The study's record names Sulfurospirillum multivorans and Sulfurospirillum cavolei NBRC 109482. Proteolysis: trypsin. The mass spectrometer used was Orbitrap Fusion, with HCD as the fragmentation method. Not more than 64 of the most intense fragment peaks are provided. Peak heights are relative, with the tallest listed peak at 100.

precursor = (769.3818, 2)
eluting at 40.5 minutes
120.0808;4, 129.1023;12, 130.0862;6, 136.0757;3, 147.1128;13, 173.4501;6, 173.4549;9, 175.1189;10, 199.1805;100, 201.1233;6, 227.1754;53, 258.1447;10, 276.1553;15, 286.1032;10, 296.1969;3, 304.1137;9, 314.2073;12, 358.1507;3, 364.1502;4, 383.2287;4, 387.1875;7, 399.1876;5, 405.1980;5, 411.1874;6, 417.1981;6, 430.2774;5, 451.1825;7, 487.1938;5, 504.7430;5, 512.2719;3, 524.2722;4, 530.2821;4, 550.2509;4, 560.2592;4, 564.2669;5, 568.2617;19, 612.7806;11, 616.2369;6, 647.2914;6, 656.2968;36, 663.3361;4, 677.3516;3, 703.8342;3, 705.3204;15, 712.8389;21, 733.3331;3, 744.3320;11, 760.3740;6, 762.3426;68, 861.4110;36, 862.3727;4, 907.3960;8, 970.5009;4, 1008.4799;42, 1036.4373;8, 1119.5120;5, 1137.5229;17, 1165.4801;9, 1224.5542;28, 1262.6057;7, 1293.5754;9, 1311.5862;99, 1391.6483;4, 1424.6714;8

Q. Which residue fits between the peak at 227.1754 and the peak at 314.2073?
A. The gap comes to 87.0319. The residue that fits is serine (S), residue mass 87.0320.

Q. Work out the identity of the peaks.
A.
147.1128,y1
276.1553,y2
405.1980,y3
568.2617,y4
705.3204,y5
762.3426,y6
861.4110,y7
1008.4799,y8
504.7430,y8 2+
1137.5229,y9
1224.5542,y10
612.7806,y10 2+
1311.5862,y11
656.2968,y11 2+
1424.6714,y12
712.8389,y12 2+
227.1754,b2
314.2073,b3
530.2821,b5
677.3516,b6
970.5009,b9
1262.6057,b11
1391.6483,b12
129.1023,y1-H2O
130.0862,y1-NH3
258.1447,y2-H2O
387.1875,y3-H2O
550.2509,y4-H2O
744.3320,y6-H2O
1119.5120,y9-H2O
560.2592,y9-H2O 2+
1293.5754,y11-H2O
647.2914,y11-H2O 2+
703.8342,y12-H2O 2+
296.1969,b3-H2O
383.2287,b4-H2O
512.2719,b5-H2O
199.1805,a2
760.3740,prec-H2O 2+
201.1233,int. LS
286.1032,int. SSE-H2O
304.1137,int. SSE
358.1507,int. GHY
364.1502,int. SEF
417.1981,int. LSSE
451.1825,int. SSEF
487.1938,int. GHYE
120.0808,Imm-F
136.0757,Imm-Y

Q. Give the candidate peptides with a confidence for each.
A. ILSSEFVGHYEEK, 99%

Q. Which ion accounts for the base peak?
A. For m/z 199.1805, the assignment is a2: the first 2 residues (IL), charge 1+, minus CO.